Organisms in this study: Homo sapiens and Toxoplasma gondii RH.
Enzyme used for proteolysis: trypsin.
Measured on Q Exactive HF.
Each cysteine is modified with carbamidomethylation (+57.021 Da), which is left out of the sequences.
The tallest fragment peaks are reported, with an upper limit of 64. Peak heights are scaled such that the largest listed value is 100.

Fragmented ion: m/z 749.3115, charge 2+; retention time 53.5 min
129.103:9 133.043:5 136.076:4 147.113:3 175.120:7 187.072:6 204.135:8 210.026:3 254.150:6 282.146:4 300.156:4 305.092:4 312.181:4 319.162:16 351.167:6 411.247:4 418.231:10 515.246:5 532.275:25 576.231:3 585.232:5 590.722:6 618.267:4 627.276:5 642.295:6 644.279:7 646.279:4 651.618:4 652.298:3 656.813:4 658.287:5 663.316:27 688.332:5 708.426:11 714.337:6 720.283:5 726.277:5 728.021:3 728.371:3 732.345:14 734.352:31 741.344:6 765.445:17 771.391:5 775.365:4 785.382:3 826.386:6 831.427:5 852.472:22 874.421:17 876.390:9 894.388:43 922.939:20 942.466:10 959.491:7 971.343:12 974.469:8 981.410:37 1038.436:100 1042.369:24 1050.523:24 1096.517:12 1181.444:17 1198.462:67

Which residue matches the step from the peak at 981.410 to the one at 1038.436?
Measured gap 57.026 versus residue mass 57.021: a match to glycine (G).

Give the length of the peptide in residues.
Residue count: 14.

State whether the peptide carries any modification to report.
Nope.

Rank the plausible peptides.
EGICGSCAMNVDGK - secure, 99%

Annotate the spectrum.
129.103 is y1-H2O, 133.043 is imm C(cam), 147.113 is y1, 187.072 is b2, 204.135 is y2, 282.146 is b3-H2O, 300.156 is b3, 305.092 is internal CGS, 319.162 is y3, 418.231 is y4, 515.246 is y5-NH3, 532.275 is y5, 663.316 is y6, 734.352 is y7, 894.388 is y8, 981.410 is y9, 1038.436 is y10, 1181.444 is y11-NH3, 1198.462 is y11

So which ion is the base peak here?
The peak at m/z 1038.436 belongs to y10, i.e. the last 10 residues (GSCAMNVDGK), charge 1+.

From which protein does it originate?
Succinate dehydrogenase [ubiquinone] iron-sulfur subunit, mitochondrial (BN1205_030620, B9PZR3, Toxoplasma gondii), residues 97 to 110.

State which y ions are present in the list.
y1, y2, y3, y4, y5, y6, y7, y8, y9, y10 and y11.

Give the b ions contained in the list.
b2 and b3.